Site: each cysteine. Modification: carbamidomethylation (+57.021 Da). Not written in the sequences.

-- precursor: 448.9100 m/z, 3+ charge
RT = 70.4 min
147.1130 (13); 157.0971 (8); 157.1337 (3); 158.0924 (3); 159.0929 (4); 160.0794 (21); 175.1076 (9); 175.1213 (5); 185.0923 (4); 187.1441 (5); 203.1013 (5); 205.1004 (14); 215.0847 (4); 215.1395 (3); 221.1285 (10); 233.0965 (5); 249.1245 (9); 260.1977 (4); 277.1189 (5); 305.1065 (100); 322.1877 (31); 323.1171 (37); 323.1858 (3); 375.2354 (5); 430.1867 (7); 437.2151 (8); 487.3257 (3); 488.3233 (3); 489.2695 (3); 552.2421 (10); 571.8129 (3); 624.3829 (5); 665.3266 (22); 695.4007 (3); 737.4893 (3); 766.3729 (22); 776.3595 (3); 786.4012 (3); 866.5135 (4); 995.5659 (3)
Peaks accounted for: 147.11 y1 | 260.20 y2 | 487.33 y4 | 624.38 y5 | 866.51 y7 | 995.57 y8 | 571.81 y9++ | 203.10 b2 | 489.27 y8-H2O++ | 185.09 b2-H2O | 175.11 a2
What it could be:
1) TTFEELHQVIK | highly likely, 90%
Mods: none
Theoretical neutral mass: 1343.7085 Da
Intensity explained: 14%
Measured neutral mass: 1343.708 Da
Residues whose order the peaks leave open: E5-L6, Q8-V9

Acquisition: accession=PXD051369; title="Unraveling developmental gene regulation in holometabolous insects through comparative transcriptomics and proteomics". The biological source of the sample is Bombyx mori. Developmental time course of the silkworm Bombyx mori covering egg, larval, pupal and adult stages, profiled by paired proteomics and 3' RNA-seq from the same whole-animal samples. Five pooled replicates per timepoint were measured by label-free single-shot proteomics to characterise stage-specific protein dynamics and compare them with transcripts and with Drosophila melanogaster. Sample conditions: material: whole animal; time: egg, freshly laid (white); stage: egg. The proteins were cleaved with trypsin. Acquisition: HCD on Orbitrap Exploris 480.